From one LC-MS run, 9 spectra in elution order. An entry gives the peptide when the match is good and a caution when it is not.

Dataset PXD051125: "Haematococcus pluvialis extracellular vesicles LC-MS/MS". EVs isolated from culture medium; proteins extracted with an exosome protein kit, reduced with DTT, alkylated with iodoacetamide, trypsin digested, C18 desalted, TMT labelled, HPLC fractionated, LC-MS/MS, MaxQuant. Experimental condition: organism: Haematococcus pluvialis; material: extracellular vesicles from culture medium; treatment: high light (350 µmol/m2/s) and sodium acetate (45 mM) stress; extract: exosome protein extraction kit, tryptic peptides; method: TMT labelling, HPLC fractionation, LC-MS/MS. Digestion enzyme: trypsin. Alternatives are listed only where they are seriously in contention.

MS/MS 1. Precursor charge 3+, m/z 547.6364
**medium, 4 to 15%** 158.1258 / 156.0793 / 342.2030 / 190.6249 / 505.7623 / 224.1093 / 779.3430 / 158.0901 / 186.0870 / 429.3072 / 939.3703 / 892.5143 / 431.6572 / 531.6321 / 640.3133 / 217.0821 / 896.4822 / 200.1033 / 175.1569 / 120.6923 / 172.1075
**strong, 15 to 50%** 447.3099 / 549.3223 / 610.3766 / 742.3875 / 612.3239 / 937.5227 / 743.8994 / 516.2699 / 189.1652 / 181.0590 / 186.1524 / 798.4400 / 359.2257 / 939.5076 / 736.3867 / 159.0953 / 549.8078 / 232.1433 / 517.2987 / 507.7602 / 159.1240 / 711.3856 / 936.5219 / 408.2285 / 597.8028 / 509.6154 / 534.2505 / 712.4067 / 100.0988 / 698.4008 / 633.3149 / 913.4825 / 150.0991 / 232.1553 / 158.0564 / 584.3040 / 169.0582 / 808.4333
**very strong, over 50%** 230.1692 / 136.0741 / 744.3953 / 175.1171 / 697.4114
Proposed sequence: [TMT6plex]-RNEVSESYAK[TMT6plex], probability 70%; alternatively anything else, probability 30%
Peak assignments: 136.0741 (imm(Y)), 230.1692 (tag ion), 408.2285 (b5++), 447.3099 (y2), 507.7602 (b7-NH3++), 516.2699 (b7++), 597.8028 (b8++), 610.3766 (y3), 612.3239 (b3-NH3), 633.3149 (b9++), 697.4114 (y4), 711.3856 (b4-NH3), 798.4400 (b5-NH3), 808.4333 (y5-H2O), 913.4825 (y6)

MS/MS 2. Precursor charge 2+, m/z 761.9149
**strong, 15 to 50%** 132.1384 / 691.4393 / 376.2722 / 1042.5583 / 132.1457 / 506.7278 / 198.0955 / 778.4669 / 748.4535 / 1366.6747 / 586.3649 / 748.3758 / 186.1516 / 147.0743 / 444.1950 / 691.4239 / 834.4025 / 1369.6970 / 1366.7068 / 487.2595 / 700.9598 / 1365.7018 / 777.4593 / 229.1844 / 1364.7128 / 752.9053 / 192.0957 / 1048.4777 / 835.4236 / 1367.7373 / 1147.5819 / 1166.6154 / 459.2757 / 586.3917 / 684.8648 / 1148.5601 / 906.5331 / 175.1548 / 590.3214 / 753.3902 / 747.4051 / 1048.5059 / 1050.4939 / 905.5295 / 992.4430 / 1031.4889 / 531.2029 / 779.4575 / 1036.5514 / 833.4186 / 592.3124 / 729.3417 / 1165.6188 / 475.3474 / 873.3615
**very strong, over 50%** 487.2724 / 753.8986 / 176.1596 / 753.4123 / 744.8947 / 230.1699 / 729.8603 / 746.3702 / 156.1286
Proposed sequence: [TMT6plex]-EQMQSSQVK[TMT6plex], probability 99%
Modified residues: a TMT 6/10/11-plex tag on the N-terminus and a TMT 6/10/11-plex tag on K9
Peak assignments: 230.1699 (tag ion), 376.2722 (y1), 459.2757 (a2), 475.3474 (y2), 487.2724 (b2), 586.3649 (y3-NH3), 590.3214 (a3), 729.3417 (b4-NH3), 746.3702 (b4), 752.9053 (p-H2O++), 753.4123 (p-NH3++), 777.4593 (y5), 833.4186 (b5), 905.5295 (y6), 906.5331 (y6 M+1), 1036.5514 (y7), 1048.5059 (b7), 1147.5819 (b8)

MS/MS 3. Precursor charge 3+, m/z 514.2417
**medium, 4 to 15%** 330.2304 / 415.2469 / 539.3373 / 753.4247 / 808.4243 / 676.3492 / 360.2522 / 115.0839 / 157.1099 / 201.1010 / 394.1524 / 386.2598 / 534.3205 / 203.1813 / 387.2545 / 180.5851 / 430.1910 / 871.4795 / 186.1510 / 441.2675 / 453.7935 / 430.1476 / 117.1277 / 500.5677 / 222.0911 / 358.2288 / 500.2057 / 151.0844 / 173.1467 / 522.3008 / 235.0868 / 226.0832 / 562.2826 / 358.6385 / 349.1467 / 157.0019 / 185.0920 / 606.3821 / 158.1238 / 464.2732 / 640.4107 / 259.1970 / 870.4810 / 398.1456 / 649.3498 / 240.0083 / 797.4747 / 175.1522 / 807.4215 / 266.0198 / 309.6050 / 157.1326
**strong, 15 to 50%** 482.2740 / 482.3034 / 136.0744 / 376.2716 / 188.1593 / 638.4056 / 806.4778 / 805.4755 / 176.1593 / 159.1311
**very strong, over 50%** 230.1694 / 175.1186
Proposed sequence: unidentified

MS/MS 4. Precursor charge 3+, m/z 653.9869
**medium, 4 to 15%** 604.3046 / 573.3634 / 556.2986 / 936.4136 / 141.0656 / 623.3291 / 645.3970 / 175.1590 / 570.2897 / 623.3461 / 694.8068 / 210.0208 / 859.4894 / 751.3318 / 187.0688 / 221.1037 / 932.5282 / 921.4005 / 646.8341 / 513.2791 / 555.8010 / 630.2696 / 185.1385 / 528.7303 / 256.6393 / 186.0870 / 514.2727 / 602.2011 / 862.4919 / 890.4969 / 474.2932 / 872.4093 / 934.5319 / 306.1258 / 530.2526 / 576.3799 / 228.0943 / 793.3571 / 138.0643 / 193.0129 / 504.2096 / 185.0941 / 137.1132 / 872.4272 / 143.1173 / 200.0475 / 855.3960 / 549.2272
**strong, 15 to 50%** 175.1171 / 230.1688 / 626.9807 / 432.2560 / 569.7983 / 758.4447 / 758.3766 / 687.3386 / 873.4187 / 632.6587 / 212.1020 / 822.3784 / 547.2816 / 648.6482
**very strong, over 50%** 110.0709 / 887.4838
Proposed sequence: [TMT6plex]-IMVAGGEHNAM[Oxidation]GDGISR, probability 99%
Modified residues: a TMT 6/10/11-plex tag on the N-terminus and oxidation on M11
Peak assignments: 110.0709 (imm(H)), 175.1171 (y1), 186.0870 (internal-NA), 187.0688 (internal-GE), 230.1688 (tag ion), 432.2560 (y4), 474.2932 (b2), 528.7303 (y10-NH3++), 530.2526 (y5-NH3), 547.2816 (y5), 569.7983 (b9++), 573.3634 (b3), 604.3046 (y6), 630.2696 (y12++), 632.6587 (p-CH4SO+++), 687.3386 (y7-CH4SO), 751.3318 (y7), 758.3766 (y8-CH4SO), 758.4447 (b6), 793.3571 (b14++), 822.3784 (y8), 859.4894 (a7), 887.4838 (b7), 936.4136 (y9)

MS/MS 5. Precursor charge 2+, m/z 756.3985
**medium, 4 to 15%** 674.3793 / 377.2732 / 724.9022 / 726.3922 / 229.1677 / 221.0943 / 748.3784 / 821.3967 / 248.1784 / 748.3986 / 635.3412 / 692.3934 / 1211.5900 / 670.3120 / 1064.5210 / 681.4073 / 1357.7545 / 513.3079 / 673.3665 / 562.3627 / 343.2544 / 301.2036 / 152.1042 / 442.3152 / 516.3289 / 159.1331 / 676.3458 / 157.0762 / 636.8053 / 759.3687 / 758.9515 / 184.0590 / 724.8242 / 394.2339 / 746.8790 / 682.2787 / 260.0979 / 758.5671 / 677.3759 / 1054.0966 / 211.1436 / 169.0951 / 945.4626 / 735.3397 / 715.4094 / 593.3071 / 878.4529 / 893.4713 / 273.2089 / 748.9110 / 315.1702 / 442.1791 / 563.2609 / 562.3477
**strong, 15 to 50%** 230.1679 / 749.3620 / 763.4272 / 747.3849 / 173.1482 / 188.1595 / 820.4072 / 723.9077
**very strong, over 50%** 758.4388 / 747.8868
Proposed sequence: no peptide assigned

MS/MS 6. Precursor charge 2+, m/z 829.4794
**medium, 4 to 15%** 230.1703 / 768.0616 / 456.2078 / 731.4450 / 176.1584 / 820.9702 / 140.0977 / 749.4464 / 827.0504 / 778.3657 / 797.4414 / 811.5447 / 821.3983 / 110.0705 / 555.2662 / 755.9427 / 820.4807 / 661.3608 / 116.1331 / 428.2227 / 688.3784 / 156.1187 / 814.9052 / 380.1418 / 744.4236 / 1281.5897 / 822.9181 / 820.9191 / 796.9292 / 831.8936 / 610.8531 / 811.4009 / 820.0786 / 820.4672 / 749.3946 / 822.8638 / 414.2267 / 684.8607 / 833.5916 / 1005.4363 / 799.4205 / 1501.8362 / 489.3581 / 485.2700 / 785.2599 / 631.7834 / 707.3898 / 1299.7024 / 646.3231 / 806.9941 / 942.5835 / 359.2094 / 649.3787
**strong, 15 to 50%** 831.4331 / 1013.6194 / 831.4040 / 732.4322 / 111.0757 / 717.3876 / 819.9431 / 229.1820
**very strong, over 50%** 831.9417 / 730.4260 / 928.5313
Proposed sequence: [TMT6plex]-DAGTAALVPEQK[TMT6plex], probability 90%
Modified residues: a TMT 6/10/11-plex tag on the N-terminus and a TMT 6/10/11-plex tag on K12
Peak assignments: 230.1703 (tag ion), 730.4260 (y4), 820.4807 (p-H2O++), 820.9702 (p-NH3++), 928.5313 (b8), 942.5835 (y6), 1013.6194 (y7)

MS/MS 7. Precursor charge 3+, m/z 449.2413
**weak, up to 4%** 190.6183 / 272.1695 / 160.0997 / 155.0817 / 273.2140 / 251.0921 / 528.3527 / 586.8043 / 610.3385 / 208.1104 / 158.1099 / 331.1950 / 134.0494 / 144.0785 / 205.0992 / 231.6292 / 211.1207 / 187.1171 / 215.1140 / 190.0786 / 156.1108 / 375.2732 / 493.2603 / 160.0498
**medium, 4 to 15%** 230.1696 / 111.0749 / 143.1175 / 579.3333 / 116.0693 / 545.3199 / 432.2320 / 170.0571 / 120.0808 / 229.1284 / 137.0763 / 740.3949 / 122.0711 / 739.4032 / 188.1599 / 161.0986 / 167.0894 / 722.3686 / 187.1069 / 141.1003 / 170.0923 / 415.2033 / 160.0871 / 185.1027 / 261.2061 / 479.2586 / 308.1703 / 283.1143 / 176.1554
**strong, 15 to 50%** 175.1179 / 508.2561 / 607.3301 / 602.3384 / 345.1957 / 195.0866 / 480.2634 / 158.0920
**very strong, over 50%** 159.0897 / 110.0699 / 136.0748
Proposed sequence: [TMT6plex]-DYVHGIWAR, probability 85%; alternatively anything else, probability 15%
Modified residues: a TMT 6/10/11-plex tag on the N-terminus
Peak assignments: 110.0699 (imm(H)), 111.0749 (imm(H) M+1), 136.0748 (imm(Y)), 137.0763 (imm(Y) M+1), 158.0920 (y1-NH3), 159.0897 (imm(W)), 175.1179 (y1), 195.0866 (internal-HG), 208.1104 (y3-NH3++), 229.1284 (y2-NH3), 230.1696 (tag ion), 308.1703 (internal-HGI), 345.1957 (b1), 415.2033 (y3-NH3), 432.2320 (y3), 480.2634 (a2), 508.2561 (b2), 545.3199 (y4), 579.3333 (a3), 602.3384 (y5), 607.3301 (b3), 722.3686 (y6-NH3), 739.4032 (y6)

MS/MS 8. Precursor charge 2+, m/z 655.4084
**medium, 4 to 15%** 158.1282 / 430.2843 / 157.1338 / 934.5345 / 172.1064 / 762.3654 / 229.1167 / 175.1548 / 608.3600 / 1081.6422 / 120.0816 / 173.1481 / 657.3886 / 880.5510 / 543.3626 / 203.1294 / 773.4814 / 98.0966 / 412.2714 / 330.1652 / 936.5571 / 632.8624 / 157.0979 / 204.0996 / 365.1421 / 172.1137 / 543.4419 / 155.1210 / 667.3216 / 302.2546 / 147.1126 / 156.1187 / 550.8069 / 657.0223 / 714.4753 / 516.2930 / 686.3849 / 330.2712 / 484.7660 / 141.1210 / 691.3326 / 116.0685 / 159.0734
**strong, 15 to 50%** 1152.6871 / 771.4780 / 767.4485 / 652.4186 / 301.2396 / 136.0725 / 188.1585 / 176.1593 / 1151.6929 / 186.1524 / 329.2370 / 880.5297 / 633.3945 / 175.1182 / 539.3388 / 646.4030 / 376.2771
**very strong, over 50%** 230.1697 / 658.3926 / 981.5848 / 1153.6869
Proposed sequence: [TMT6plex]-VTLDLYK[TMT6plex], probability 85%; alternatively anything else, probability 15%
Modified residues: a TMT 6/10/11-plex tag on the N-terminus and a TMT 6/10/11-plex tag on K7
Peak assignments: 230.1697 (tag ion), 301.2396 (a1), 329.2370 (b1), 330.1652 (internal-TLD), 376.2771 (y1), 412.2714 (b2-H2O), 430.2843 (b2), 539.3388 (y2), 543.3626 (b3), 646.4030 (p-H2O++), 652.4186 (y3), 658.3926 (b4), 767.4485 (y4), 771.4780 (b5), 880.5297 (y5), 934.5345 (b6), 981.5848 (y6)

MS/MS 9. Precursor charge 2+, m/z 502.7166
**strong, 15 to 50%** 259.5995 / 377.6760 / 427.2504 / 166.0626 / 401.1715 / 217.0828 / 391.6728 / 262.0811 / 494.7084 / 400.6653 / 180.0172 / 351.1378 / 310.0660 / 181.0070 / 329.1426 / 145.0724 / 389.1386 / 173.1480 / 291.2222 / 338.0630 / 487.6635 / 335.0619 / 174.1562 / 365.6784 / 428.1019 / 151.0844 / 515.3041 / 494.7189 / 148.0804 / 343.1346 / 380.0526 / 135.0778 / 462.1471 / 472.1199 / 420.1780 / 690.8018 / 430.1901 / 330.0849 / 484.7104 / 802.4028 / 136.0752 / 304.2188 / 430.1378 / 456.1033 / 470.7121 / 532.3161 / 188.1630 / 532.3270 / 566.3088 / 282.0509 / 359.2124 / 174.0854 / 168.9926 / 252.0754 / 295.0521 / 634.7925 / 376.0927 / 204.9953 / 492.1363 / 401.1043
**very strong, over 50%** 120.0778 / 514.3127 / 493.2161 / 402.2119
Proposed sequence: unknown